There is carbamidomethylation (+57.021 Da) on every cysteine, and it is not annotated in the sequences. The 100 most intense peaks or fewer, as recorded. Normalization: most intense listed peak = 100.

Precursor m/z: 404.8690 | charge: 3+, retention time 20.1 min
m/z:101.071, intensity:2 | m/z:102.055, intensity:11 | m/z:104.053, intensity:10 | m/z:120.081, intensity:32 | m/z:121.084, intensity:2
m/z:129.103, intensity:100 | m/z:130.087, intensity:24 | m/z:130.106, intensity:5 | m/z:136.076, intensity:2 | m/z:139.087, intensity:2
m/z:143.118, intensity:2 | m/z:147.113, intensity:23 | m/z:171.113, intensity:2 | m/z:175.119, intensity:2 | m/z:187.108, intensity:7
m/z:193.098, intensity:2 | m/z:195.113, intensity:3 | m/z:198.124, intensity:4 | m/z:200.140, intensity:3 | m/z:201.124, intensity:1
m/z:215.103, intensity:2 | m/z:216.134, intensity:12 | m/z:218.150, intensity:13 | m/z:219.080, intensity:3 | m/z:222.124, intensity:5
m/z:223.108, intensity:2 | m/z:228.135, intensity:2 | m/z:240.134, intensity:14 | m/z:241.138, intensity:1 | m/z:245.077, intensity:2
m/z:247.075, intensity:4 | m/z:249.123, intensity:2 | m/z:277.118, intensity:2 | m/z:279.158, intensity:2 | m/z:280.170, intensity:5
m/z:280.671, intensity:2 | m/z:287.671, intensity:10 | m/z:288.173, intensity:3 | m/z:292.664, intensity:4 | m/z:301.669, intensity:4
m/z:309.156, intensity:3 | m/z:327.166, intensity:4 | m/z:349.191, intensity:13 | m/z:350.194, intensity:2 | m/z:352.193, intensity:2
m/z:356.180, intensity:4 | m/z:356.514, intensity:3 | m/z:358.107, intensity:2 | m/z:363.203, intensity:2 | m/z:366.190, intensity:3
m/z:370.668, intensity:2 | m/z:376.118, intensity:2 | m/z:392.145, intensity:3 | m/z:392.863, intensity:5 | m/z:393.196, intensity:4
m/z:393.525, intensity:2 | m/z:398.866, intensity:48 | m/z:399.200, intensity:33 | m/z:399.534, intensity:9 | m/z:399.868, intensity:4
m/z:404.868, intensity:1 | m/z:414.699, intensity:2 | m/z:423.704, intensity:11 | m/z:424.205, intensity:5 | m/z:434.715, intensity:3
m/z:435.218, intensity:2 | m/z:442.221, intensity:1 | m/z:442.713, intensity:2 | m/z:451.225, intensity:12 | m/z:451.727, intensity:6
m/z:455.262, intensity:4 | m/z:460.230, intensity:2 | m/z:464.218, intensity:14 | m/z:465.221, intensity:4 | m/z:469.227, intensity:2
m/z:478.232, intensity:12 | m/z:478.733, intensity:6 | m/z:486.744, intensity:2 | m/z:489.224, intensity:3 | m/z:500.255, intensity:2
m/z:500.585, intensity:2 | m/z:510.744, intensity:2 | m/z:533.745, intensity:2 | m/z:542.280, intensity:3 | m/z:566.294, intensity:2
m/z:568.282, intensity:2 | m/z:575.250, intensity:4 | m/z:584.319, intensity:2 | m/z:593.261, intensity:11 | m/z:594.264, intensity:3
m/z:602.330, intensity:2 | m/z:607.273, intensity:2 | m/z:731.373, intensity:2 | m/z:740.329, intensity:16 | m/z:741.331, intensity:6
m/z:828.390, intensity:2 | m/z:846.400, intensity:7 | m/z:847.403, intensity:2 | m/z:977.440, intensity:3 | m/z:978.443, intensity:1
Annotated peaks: y1 +K 147.113 | y2 +A 218.150 | y3 +M 349.191 | y4 +D 464.218 | y5 +E 593.261 | y6 +F 740.329 | y6++ 370.668 | y7++ +K 434.715 | y8++ +S 478.232 | y9++ +K 542.280 | b9++ 533.745 | y1-H2O 129.103 | y1-NH3 130.087 | y2-H2O 200.140 | y2-NH3 201.124 | y5-H2O 575.250 | y8-H2O++ 469.227 | b2-H2O 240.134 | b3-H2O 327.166 | b4-H2O 455.262 | b4-H2O++ 228.135 | b5-H2O 602.330 | b5-H2O++ 301.669 | b6-H2O 731.373 | b6-H2O++ 366.190 | b7-H2O 846.400 | b7-H2O++ 423.704 | b8-H2O 977.440 | b8-H2O++ 489.224 | a1 102.055 | precursor-H2O+++ 398.866 | precursor+++ 404.868 | internal-KS-H2O 198.124 | internal-KS 216.134 | internal-DM-CO 219.080 | internal-ED 245.077 | internal-DM 247.075 | internal-FE-CO 249.123 | internal-FE 277.118 | internal-EDM-H2O 358.107 | internal-SKF 363.203 | internal-EDM 376.118 | internal-FED 392.145 | M immonium 104.053 | F immonium 120.081 | F immonium isotope 121.084 | y1-H2O isotope 130.106 | b2-H2O isotope 241.138 | y3 isotope 350.194 | precursor-H2O+++ isotope 399.200 | precursor-H2O+++ 2nd isotope 399.534 | precursor-H2O+++ 3rd isotope 399.868 | b7-H2O++ isotope 424.205 | y7++ isotope 435.218 | y4 isotope 465.221 | y8++ isotope 478.733 | y5 isotope 594.264 | y6 isotope 741.331 | b7-H2O isotope 847.403 | b8-H2O isotope 978.443
Peptide call: EKSKFEDMAK, 0.90
Modified residues: none
Formula: C52H85N13O18S
Calculated monoisotopic mass: 1211.5856 Da
Precursor error: -0.4 ppm
Backbone bonds with an ion: 9 of 9
Measured neutral mass: 1211.585 Da
Order not fixed by the main ion series: none

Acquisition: Species of origin: Homo sapiens. Sample details: strain: K562; material: cytoplasmic fraction; extract: total protein; method: nanoLC-MS/MS Q Exactive Plus, data-dependent. For digestion, trypsin was used. How were the ions fragmented? By HCD.